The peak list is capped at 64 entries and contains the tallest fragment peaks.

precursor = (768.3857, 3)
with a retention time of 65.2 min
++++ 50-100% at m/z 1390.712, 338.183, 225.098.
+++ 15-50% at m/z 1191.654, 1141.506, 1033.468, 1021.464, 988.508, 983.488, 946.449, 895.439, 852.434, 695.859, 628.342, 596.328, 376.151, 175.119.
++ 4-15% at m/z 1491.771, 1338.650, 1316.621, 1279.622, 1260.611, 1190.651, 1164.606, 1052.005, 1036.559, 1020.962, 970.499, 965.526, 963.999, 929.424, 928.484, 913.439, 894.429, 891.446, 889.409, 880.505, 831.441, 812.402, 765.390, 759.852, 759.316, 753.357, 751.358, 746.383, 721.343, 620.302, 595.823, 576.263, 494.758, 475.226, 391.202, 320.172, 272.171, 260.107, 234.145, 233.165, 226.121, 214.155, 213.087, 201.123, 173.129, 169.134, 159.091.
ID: SHLPYDVTPEQALSHPEVQR
Confidence in the match: 99%
Runners-up: none found
Modifications: none
Precursor error: +0.5 ppm
Neutral mass: 2302.135 Da
Residues whose order the peaks leave open: S1-H2, P4-V7, P9-E10, S14-H15, P16-Q19
Fragment assignments:
225.098 b2
338.183 b3
1390.712 y12
983.488 y17++
628.342 y5
175.119 y1
376.151 PYD internal
852.434 y7
895.439 b8-H2O
695.859 y12++
173.129 VT-CO internal
1036.559 y9
1491.771 y13
965.526 y8
746.383 y13++
913.439 b8
320.172 b3-H2O
1338.650 b12
201.123 VT internal
1164.606 y10
812.402 b7

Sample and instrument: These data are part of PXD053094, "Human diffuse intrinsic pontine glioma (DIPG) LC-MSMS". organism=Homo sapiens. Conditions of this sample: material: anti-Flag immunoprecipitate from whole-cell lysate; extract: Flag affinity pull-down, SDS-PAGE gel bands. The sample was digested using trypsin. Data were collected with HCD fragmentation on Q Exactive HF.